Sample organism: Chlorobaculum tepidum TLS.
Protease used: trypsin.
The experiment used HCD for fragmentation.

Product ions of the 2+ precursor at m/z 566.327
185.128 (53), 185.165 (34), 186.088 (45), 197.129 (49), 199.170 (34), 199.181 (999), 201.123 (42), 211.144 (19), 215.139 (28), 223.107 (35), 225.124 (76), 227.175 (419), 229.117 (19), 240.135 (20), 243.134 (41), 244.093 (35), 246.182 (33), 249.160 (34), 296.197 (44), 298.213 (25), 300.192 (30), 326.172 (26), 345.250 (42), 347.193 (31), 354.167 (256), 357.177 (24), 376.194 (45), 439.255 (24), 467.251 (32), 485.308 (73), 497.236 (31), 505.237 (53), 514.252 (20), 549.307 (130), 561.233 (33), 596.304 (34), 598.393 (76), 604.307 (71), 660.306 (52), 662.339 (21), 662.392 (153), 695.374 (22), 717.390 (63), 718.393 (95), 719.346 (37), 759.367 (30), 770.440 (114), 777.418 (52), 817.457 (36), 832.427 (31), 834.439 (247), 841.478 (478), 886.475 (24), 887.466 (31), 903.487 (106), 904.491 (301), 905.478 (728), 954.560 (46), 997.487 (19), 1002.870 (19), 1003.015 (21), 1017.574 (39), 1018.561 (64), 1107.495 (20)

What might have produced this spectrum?
LLAGDIGM(ox)VVK
Match confidence: 99%

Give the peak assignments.
internal-LA 185.128
a2 199.181
internal-DI-28 201.123
b2 227.175
internal-DI 229.117
internal-AGD 244.093
y2 246.182
b3 298.213
y3 345.250
internal-LAGD 357.177
y5-64 485.308
y5 549.307
y6-64 598.393
y6 662.392
y8-64 770.440
y7 777.418
y8 834.439
y9-64 841.478
b9 886.475
y9-18 887.466
y9 905.478
y10-64 954.560
y10 1018.561
Looks chimeric with: LLSVLVEGGSR, 2+, precursor 565.33. Ions: y4 376.194, y5 505.237, y6 604.307, y7 717.390, y9 903.487